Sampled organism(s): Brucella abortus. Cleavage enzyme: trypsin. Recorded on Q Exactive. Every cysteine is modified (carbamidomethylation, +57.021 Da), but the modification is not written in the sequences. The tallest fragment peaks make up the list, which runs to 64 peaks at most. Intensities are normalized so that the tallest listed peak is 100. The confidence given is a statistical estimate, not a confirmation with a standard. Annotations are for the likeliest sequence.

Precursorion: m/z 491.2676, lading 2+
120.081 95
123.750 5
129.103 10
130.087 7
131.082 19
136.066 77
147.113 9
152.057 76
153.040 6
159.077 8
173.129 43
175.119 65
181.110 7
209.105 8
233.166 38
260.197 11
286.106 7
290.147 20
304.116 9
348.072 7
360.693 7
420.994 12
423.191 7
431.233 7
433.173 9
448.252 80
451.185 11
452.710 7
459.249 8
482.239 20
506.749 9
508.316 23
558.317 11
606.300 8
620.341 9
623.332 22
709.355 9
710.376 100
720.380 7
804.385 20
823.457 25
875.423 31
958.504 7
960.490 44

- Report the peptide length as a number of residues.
  Residue count: 9.

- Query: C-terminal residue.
  It is lysine (K).

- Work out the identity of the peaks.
  y1 (147.11), y2 (260.20), y4 (508.32), y6 (710.38), y7 (823.46), b2 (159.08), y1-18 (129.10), y1-17 (130.09), a2 (131.08), internal-SDT-18 (286.11), internal-SDT (304.12), internal-SDTF (451.19), F immonium (120.08)

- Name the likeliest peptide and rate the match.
  ASISDTFIK
Assignment confidence: 0.99
Apparently also in the isolation window: FLAGAHAMDVHFR [z=3] - y1 (175.12), y3 (459.25), y4 (558.32), y6 (804.39), y7 (875.42)